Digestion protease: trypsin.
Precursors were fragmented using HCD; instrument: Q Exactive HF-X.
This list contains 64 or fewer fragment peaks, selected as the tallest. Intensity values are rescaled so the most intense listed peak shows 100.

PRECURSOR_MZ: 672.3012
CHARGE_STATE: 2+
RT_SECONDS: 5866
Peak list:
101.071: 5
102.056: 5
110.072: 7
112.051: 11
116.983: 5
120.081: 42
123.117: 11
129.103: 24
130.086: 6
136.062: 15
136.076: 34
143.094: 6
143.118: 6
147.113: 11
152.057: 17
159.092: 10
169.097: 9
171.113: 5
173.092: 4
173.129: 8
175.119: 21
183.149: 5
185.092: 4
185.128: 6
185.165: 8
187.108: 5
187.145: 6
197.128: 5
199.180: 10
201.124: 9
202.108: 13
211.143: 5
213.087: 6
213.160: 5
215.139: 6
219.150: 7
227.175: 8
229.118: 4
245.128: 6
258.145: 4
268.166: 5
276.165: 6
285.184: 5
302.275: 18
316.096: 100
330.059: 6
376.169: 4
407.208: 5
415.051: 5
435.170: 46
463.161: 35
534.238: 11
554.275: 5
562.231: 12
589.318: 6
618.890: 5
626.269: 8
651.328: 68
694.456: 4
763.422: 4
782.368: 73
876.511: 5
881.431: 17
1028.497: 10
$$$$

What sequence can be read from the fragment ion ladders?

Precursor: m/z 672.3012; charge: 2+; neutral mass: 1342.588 Da.

Stepping through the y ions from the C-terminus, beginning from water plus a proton (19.018):
y1 175.119: +156.101 = R
y2 276.165: +101.046 = T
y3 407.208: +131.043 = M
y4 554.275: +147.067 = F
y5 651.328: +97.053 = P
y6 782.368: +131.040 = M
y7 881.431: +99.063 = V
y8 1028.497: +147.066 = F
From the last y ion to the intact peptide (MH+): 315.10 = a gap, not read here

b series, read from the N-terminus, starting from a proton (1.007):
b? 316.096: +315.089 = a gap, not read here
b? 463.161: +147.065 = F
b? 562.231: +99.070 = V

Putting the steps together: [315.089 Da]FVMPFMTR. This is not a full sequence.

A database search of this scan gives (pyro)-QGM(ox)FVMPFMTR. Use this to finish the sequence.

(pyro)-QGM(ox) weighs 315.089, for the gap of 315.089.
Peptide mass: 1342.587 Da (calculated).

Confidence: 99%
Ion assignments: 316.096 b3; 782.368 y6; 651.328 y5; 435.170 a4; 120.081 imm F; 463.161 b4; 175.119 y1; 881.431 y7; 562.231 b5; 534.238 a5; 1028.497 y8; 245.128 internal-PF; 276.165 y2; 101.071 imm Q; 554.275 y4; 407.208 y3; 376.169 internal-MPF